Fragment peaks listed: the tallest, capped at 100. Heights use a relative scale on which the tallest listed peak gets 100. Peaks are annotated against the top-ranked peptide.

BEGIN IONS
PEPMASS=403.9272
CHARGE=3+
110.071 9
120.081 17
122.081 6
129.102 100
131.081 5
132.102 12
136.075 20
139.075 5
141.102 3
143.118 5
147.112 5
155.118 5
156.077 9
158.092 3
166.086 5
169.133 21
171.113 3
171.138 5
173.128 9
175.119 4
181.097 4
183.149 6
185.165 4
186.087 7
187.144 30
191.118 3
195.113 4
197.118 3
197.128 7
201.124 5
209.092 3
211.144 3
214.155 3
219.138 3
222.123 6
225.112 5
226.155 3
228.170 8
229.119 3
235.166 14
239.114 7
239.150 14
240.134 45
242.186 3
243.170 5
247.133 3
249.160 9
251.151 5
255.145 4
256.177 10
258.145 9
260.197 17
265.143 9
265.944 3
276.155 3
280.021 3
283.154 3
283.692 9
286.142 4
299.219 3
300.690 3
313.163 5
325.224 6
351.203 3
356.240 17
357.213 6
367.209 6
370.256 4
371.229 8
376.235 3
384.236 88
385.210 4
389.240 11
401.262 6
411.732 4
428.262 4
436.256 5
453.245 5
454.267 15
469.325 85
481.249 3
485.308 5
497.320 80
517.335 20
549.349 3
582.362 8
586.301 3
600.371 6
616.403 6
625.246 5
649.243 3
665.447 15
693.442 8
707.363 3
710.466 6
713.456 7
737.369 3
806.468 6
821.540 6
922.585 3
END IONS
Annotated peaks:
132.102  y1 +L
260.197  y2 +K
389.240  y3 +E
517.335  y4 +K
616.403  y5 +V
713.456  y6 +P
256.177  b2 +VR
384.236  b4 +AG
497.320  b5 +I
693.442  b7 +PV
821.540  b8 +K
242.186  y2-H2O
243.170  y2-NH3
371.229  y3-H2O
239.150  b2-NH3
120.081  b2-NH3^2
367.209  b4-NH3
299.219  a3
356.240  a4
469.325  a5
665.447  a7
325.224  internal-PVK
357.213  internal-VKE
454.267  internal-PVKE
485.308  internal-VKEK
582.362  internal-PVKEK
First choice: VRAGIPVKEKL (99%)
Mods: none | Elemental formula: C55H100N16O14 | Monoisotopic mass: 1208.7605 Da | Error: -0.6 ppm | Share of listed intensity explained: 46% | Protein's organism: Caenorhabditis elegans | Observed mass: 1208.760 Da | Stretches of unproven order: V1-R2, A3-G4

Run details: Organism(s): Caenorhabditis elegans. Sample conditions: strain: syp-4::ha(ie29); gfp::cosa-1(meIs8); genotype: HA-tagged SYP-4, GFP-tagged COSA-1; material: meiotic nuclei from germline; time: young adult (48 hours after L1); medium: peptone-enriched nematode growth medium with E. coli OP50; treatment: bait: anti-HA antibody (SYP-4::HA); extract: anti-HA immunoprecipitation, in-gel digestion. The peptides result from digestion with chymotrypsin.